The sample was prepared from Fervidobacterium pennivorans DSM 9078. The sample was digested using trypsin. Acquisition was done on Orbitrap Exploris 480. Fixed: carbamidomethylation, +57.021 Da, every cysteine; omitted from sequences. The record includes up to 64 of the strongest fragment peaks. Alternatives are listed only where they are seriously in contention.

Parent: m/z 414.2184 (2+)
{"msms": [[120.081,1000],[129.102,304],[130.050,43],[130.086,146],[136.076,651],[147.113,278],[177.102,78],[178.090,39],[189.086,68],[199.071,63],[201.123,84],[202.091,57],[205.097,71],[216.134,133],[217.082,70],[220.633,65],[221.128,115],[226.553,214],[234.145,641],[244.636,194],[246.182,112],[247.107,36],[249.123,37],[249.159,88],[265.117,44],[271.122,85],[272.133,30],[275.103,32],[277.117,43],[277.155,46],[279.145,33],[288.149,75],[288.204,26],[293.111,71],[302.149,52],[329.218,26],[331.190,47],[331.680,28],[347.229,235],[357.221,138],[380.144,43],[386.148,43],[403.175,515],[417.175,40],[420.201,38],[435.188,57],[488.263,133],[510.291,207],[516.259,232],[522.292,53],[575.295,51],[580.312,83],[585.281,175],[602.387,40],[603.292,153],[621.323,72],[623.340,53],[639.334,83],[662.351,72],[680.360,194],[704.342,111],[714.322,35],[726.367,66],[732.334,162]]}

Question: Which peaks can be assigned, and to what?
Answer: 147.11 is y1, 246.18 is y2, 522.29 is y4, 623.34 is y5, 680.36 is y6, 205.10 is b2, 129.10 is y1-H2O, 130.09 is y1-NH3, 662.35 is y6-H2O, 331.68 is y6-H2O++, 177.10 is a2, 435.19 is int GTFE, 120.08 is immonium F

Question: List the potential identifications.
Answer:
#1 FGTFEVK	0.98

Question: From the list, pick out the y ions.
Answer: y1, y2, y4, y5 and y6.

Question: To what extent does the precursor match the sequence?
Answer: We calculate m/z 414.2185, so the error is -0.3 ppm.

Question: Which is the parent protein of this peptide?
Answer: Bacterial nucleoid DNA-binding protein (Ferpe_0009, H9U9H9), residues 47 to 53.